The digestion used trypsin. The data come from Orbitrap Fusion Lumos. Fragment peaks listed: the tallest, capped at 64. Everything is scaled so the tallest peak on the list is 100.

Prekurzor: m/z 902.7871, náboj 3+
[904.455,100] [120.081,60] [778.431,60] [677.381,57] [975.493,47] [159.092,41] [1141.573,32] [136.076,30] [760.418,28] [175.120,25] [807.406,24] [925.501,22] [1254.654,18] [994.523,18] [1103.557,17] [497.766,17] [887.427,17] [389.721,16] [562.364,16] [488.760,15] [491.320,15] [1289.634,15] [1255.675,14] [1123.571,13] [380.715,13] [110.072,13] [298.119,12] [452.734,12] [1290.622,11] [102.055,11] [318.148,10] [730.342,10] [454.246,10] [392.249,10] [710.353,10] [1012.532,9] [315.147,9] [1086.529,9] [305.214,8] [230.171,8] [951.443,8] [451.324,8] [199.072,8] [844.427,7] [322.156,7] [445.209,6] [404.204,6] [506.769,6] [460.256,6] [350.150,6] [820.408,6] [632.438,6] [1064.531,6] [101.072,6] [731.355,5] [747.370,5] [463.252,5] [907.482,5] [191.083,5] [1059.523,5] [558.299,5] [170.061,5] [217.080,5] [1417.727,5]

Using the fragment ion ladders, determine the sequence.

Given a precursor m/z of 902.7871 and a charge of 3+, the neutral mass equals 2705.339 Da.

y-ion ladder, read starting at the C-terminus, from H2O plus a proton (19.018):
y1 175.120: +156.102 = R
y? 460.256: +285.136 = a gap that may be E + R, or V + W (this step gives no order)
y? 710.353: +250.097 = a gap that may be S + Y (this step gives no order)
y? 807.406: +97.053 = P
y? 904.455: +97.049 = P
y? 975.493: +71.038 = A
y? 1103.557: +128.064 = Q
y? 1289.634: +186.077 = W
Last y ion to MH+: 1416.71 = an unassigned stretch

b series from the N-terminal end, starting value H+ (1.007):
b1 392.249: +391.242 = S with the terminal +304.21
b2 491.320: +99.071 = V
b? 677.381: +186.061 = a gap that may be W, or A + D, or E + G (this step gives no order)
b? 778.431: +101.050 = T
b? 925.501: +147.070 = F
b? 1012.532: +87.031 = S
b? 1141.573: +129.041 = E
b? 1254.654: +113.081 = L/I
b? 1417.727: +163.073 = Y

The steps fix (+304.21)-SV{186.061}TFSELYWQAPP{250.097}{285.136}R, where a mass stands for residues that they leave open. L = Leu or Ile.

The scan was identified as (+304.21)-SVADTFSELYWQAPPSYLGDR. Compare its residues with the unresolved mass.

AD weighs 186.064, for the gap of 186.061.
SY weighs 250.095, for the gap of 250.097.
LGD weighs 285.132, for the gap of 285.136.
The whole peptide comes to 2705.330 Da, against 2705.339 measured.

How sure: 0.99
Ions assigned:
mz,ion
904.455,y8
120.081,imm. F
778.431,b5
677.381,b4
975.493,y9
159.092,imm. W
1141.573,b8
136.076,imm. Y
760.418,b5-H2O
175.120,y1
807.406,y7
925.501,b6
1254.654,b9
994.523,b7-H2O
1103.557,y10
887.427,y8-NH3
491.320,b2
1289.634,y11
1123.571,b8-H2O
452.734,y8^2+
102.055,imm. E
392.249,b1
710.353,y6
1012.532,b7
315.147,WQ internal
1086.529,y10-NH3
305.214,cleaved tag
322.156,YW-CO internal
445.209,PPSY internal
404.204,y7^2+
460.256,y4
350.150,YW internal
101.072,imm. Q
907.482,b6-H2O
558.299,PPSYL internal
1417.727,b10